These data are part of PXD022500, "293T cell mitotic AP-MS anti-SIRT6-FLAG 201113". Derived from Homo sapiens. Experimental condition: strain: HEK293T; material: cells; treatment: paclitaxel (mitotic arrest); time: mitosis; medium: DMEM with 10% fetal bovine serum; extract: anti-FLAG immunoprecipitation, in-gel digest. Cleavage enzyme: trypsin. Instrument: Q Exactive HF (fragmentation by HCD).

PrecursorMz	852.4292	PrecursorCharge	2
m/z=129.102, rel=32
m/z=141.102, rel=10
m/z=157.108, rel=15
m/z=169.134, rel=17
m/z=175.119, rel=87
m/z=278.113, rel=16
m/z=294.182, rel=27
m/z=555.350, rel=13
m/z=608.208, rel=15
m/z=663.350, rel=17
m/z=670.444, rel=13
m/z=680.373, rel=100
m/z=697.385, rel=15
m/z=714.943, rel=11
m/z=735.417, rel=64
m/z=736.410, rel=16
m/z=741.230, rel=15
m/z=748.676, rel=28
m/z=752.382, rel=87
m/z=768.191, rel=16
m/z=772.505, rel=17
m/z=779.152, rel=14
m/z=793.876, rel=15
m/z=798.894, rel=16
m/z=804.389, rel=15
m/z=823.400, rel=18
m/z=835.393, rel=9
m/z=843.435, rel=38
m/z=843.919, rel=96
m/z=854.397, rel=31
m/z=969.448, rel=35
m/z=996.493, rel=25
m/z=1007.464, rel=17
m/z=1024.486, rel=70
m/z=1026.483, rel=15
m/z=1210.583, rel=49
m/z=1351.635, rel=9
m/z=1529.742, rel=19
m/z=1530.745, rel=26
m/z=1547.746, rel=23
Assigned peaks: 175.119 y1 | 680.373 y6 | 969.448 y8 | 1351.635 y12 | 1547.746 y14 | 735.417 b7 | 1024.486 b9 | 1529.742 b14 | 157.108 y1-H2O | 663.350 y6-NH3 | 1530.745 y14-NH3 | 1007.464 b9-NH3 | 996.493 a9 | 843.435 precursor-H2O²⁺ | 843.919 precursor-NH3²⁺ | 294.182 PVP internal
Suggested sequence: RPVPVADC[+57.0215]EPPPVDR
How sure: 90%
Molecular formula: C73H118N22O23S; Calculated mass: 1702.8461 Da; Intensity explained: 57%; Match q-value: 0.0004; Neutral mass: 1702.844 Da; Order not shown by the fragments: P2-V3, P4-D7, C8-E9, P10-D14